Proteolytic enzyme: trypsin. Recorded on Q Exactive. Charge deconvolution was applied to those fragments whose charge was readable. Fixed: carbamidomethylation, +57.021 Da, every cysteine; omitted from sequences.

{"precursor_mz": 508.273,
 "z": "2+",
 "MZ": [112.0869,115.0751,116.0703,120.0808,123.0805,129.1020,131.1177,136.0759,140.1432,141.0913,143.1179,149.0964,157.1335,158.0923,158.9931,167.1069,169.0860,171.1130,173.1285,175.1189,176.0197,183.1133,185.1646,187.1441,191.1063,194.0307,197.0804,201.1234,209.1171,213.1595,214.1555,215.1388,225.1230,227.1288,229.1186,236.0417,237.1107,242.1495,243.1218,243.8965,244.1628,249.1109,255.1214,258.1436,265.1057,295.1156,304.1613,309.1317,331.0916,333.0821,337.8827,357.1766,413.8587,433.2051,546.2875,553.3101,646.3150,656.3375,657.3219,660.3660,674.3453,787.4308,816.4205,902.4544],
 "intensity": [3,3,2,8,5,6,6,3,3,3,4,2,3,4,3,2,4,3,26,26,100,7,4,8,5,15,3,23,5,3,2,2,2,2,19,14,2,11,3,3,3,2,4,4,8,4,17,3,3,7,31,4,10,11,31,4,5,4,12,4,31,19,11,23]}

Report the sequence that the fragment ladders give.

Converting the precursor at m/z 508.273 (2+) to neutral mass gives 1014.531 Da.

y series (read from the C-terminus; start 19.018, water plus a proton):
y1 175.1189: +156.1011 = R
y2 304.1613: +129.0424 = E
y3 433.2051: +129.0438 = E
y4 546.2875: +113.0824 = L/I
y5 674.3453: +128.0578 = Q
y6 787.4308: +113.0855 = L/I
y7 902.4544: +115.0236 = D
Interval from the last y ion to the full peptide (MH+): 113.08 = L/I

Result: LDIQLEER, 1014.535 Da (calculated). The ladders do not distinguish L from I.

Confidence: high
Fragment annotation: 674.3453 y5; 546.2875 y4; 175.1189 y1; 201.1234 a2; 902.4544 y7; 229.1186 b2; 787.4308 y6; 304.1613 y2; 657.3219 y5-NH3; 433.2051 y3; 656.3375 y5-H2O; 158.0923 y1-NH3; 357.1766 int DIQ; 112.0869 imm. R-NH3